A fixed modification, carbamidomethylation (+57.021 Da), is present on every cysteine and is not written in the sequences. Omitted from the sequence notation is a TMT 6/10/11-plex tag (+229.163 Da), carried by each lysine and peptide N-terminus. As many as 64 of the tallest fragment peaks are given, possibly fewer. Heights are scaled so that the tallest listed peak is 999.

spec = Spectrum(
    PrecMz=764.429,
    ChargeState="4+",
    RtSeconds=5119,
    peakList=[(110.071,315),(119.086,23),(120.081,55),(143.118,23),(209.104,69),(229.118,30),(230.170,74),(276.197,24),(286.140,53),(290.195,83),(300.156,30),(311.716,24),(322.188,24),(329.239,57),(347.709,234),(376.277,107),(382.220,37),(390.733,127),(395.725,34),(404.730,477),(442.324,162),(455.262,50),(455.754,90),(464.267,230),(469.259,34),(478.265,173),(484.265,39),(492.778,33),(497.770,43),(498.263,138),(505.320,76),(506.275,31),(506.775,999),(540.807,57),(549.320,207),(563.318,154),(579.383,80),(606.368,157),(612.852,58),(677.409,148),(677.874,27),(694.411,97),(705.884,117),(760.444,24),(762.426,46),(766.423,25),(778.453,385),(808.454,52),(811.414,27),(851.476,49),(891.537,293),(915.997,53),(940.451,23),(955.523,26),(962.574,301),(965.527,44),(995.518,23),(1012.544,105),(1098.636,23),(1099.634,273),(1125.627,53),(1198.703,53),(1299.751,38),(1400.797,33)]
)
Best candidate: VIHDNFGIVEGLMTTVHAITATQ[+0.9840]K
Estimated confidence: 99%
Not ruled out: none in contention
PTMs: deamidation on Q23
Chemical formula: C131[13C]8H226N32[15N]2O40S
Monoisotopic mass: 3053.6625 Da
Share of listed intensity explained: 84%
Backbone bonds with an ion: 23 of 23
Residues the ladder does not order: none
Fragment matches:
m/z 376.277: y_1
m/z 505.320: y_2
m/z 606.368: y_3
m/z 677.409: y_4
m/z 778.453: y_5
m/z 891.537: y_6
m/z 962.574: y_7
m/z 1099.634: y_8
m/z 1198.703: y_9
m/z 1299.751: y_10
m/z 1400.797: y_11
m/z 766.423: y_12 2+
m/z 851.476: y_14 2+
m/z 915.997: y_15 2+
m/z 965.527: y_16 2+
m/z 329.239: b_1
m/z 442.324: b_2
m/z 579.383: b_3
m/z 290.195: b_3 2+
m/z 694.411: b_4
m/z 347.709: b_4 2+
m/z 808.454: b_5
m/z 404.730: b_5 2+
m/z 955.523: b_6
m/z 478.265: b_6 2+
m/z 1012.544: b_7
m/z 506.775: b_7 2+
m/z 1125.627: b_8
m/z 563.318: b_8 2+
m/z 612.852: b_9 2+
m/z 705.884: b_11 2+
m/z 762.426: b_12 2+
m/z 760.444: y_5-H2O
m/z 395.725: b_5-H2O 2+
m/z 469.259: b_6-H2O 2+
m/z 995.518: b_7-NH3
m/z 497.770: b_7-H2O 2+
m/z 498.263: b_7-NH3 2+
m/z 209.104: internal HA
m/z 229.118: internal VE
m/z 286.140: internal VEG
m/z 300.156: internal EGL
m/z 322.188: internal HAI
m/z 110.071: immonium H
m/z 120.081: immonium F
m/z 230.170: intact tag

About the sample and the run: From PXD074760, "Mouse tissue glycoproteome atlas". Taxon: Mus musculus. Conditions of this sample: strain: C57BL/6N; material: small intestine; extract: glycopeptide enriched (ZIC-HILIC); sex: 5 male and 5 female mice plus pooled reference in one TMT set. Protein cleavage by trypsin. Setup: Orbitrap Exploris 240, HCD.